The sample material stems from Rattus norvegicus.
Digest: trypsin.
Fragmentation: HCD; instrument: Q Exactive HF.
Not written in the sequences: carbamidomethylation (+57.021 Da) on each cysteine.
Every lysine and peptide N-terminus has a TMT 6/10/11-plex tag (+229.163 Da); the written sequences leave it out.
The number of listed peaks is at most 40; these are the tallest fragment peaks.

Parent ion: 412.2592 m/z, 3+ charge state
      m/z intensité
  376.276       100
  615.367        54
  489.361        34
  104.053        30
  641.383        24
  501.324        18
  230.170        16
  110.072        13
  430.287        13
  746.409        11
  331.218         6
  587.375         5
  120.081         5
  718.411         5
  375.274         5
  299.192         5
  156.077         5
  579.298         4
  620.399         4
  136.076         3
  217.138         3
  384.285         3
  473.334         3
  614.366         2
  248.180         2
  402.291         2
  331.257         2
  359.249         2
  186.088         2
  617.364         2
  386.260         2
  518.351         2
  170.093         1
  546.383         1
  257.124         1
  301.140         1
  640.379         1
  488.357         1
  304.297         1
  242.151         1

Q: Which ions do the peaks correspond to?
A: 376.276 y1; 489.361 y2; 620.399 y3; 331.218 b1; 430.287 b2; 501.324 b3; 615.367 b4; 746.409 b5; 359.249 y1-17; 402.291 a2; 473.334 a3; 587.375 a4; 718.411 a5; 186.088 internal AN; 104.053 imm M; 230.170 whole tag

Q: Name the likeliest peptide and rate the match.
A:
- TVANMIK (confident, 99%)

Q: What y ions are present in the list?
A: y1, y2 and y3.

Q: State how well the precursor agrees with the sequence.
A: The theoretical value, m/z 412.2580, yields a relative error of +3.0 ppm.

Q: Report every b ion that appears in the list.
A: b1, b2, b3, b4 and b5.

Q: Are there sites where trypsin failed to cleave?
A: None.